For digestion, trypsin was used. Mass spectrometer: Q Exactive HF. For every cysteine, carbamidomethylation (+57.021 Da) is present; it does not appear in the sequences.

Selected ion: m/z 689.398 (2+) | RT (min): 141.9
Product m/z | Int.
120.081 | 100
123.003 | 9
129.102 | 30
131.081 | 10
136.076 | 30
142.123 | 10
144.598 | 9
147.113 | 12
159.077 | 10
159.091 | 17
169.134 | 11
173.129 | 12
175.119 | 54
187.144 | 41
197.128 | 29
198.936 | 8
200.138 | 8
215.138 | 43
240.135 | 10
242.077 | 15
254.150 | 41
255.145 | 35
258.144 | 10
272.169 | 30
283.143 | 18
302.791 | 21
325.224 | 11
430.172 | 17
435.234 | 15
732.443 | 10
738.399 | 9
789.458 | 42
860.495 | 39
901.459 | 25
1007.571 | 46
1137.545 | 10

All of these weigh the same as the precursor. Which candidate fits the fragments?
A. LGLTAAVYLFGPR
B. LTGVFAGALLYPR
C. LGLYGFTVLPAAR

B, namely LTGVFAGALLYPR.

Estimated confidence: 99%
Matched peaks: 175.119 y1 +R, 272.169 y2 +P, 435.234 y3 +Y, 732.443 y6 +ALL, 789.458 y7 +G, 860.495 y8 +A, 1007.571 y9 +F, 215.138 b2 +LT, 255.145 y2-NH3, 197.128 b2-H2O, 254.150 b3-H2O, 187.144 a2, 131.081 int TG-CO, 159.077 int TG, 240.135 int TGV-H2O, 258.144 int TGV, 120.081 imm F, 136.076 imm Y